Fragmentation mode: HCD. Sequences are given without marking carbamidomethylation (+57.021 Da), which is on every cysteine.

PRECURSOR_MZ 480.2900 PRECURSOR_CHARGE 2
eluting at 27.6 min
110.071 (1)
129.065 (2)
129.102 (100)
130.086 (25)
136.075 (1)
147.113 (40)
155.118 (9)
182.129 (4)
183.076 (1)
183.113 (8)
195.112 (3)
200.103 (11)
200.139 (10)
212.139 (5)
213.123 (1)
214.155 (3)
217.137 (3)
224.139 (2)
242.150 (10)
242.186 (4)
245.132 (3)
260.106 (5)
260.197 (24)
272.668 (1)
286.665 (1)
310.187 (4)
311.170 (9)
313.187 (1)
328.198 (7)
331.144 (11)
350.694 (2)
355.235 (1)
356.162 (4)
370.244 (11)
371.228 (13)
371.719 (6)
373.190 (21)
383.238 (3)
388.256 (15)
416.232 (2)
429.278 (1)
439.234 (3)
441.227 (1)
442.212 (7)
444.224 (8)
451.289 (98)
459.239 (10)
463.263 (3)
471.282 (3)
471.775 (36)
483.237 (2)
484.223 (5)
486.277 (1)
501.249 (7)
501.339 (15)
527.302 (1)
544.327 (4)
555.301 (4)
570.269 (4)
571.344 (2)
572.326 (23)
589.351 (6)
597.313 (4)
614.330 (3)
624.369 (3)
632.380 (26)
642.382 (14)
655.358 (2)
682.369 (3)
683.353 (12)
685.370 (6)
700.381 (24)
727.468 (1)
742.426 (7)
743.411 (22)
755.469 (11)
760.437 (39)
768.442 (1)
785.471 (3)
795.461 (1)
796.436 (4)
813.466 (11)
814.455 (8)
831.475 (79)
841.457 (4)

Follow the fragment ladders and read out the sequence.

The precursor appears at m/z 480.2900 with charge 2+; its neutral mass is 958.565 Da.

y ions read from the C-terminal end; the starting point is water plus a proton (19.018):
y1 147.113: +128.095 = K
y2 260.197: +113.084 = L/I
y3 388.256: +128.059 = Q
y4 501.339: +113.083 = L/I
y5 632.380: +131.041 = M
y6 760.437: +128.057 = Q
y7 831.475: +71.038 = A
Delta mass, final y ion to intact peptide (MH+): 128.10 = K

b series from the N-terminal end, starting value H+ (1.007):
b2 200.139: +199.132 = a gap, perhaps A + K
b3 328.198: +128.059 = Q
b4 459.239: +131.041 = M
b5 572.326: +113.087 = L/I
b6 700.381: +128.055 = Q
b7 813.466: +113.085 = L/I
Final b -> MH+ less water: 128.10 = K

The peptide KAQMIQIK is the match, with a theoretical mass of 958.563 Da. The masses do not tell L from I, so that choice is not read from the ladders.

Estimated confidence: 99%
Peak annotations:
ion	m/z
y1-H2O	129.10
y1-NH3	130.09
y1	147.11
b2-H2O	182.13
b2-NH3	183.11
int. AQ	200.10
b2	200.14
int. IQ-CO	214.16
int. MI-CO	217.14
int. IQ	242.15
y2-H2O	242.19
int. MI	245.13
int. QM	260.11
y2	260.20
b5++	286.67
b3-H2O	310.19
b3-NH3	311.17
b3	328.20
int. AQM	331.14
b6++	350.69
int. IQI	355.24
y3-H2O	370.24
y3-NH3	371.23
int. QMI	373.19
y3	388.26
b4-H2O	441.23
b4-NH3	442.21
int. AQMI	444.22
b4	459.24
prec-H2O++	471.28
prec-NH3++	471.78
int. MIQI	486.28
int. QMIQ	501.25
y4	501.34
a5	544.33
b5-NH3	555.30
b5	572.33
y5	632.38
b6-H2O	682.37
b6-NH3	683.35
b6	700.38
y6-NH3	743.41
y6	760.44
a7	785.47
b7-H2O	795.46
b7-NH3	796.44
b7	813.47
y7-NH3	814.46
y7	831.48